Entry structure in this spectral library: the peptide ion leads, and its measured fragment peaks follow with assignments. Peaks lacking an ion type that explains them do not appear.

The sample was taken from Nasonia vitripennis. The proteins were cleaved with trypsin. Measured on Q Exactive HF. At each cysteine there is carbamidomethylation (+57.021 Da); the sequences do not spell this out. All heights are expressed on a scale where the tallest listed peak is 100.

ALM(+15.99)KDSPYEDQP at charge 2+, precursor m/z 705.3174
101.0709[15](immonium Q) 102.0541[16](immonium E) 116.0707[100](y1) 136.0745[11](immonium Y) 157.1331[71](a2) 185.1272[22](b2)
226.1180[12](y2-H2O) 227.1017[58](y2-NH3) 244.0913[40](int(DQ)) 332.1634[13](b3) 662.3208[27](b6) 922.4262[12](b8)
1166.5060[15](b10)
Posterior probability: 0.99

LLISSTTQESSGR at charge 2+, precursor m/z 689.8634
101.0711[2](immonium Q) 173.1281[7](int(IS-CO)) 175.1186[6](y1) 183.1129[2](int(IS-H2O)) 199.1802[74](a2) 201.1231[15](int(IS))
227.1750[95](b2) 232.1407[3](y2) 296.1960[2](int(LIS-H2O)) 314.2065[9](int(LIS)) 319.1729[5](y3) 340.2591[7](b3)
401.2377[2](int(LISS)) 406.2039[13](y4) 409.2807[2](b4-H2O) 427.2923[5](b4) 520.2348[3](y10^2) 535.2456[12](y5)
567.7715[2](y11-H2O^2) 576.7773[4](y11^2) 646.2823[2](y6-NH3) 663.3063[12](y6) 764.3519[24](y7) 865.3990[24](y8)
934.4252[4](y9-H2O) 952.4321[40](y9) 1021.4528[6](y10-H2O) 1039.4633[100](y10) 1135.5250[2](y11-NH3) 1152.5485[47](y11)
1265.6362[2](y12)
Posterior probability: 0.99

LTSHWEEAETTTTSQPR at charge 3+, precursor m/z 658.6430
175.1208[24](y1) 185.0917[22](int(TT-H2O)) 203.1035[11](int(TT)) 215.1393[17](b2) 255.1456[12](y2-NH3) 272.1710[29](y2)
439.2322[10](b4) 487.2629[50](y4) 588.3098[87](y5) 689.3575[100](y6) 754.3627[29](b6) 790.4062[58](y7)
883.3966[32](b7) 891.4514[35](y8) 954.4272[37](b8) 1083.4695[35](b9) 1166.5229[11](b10-H2O) 1184.5343[10](b10)
Posterior probability: 0.99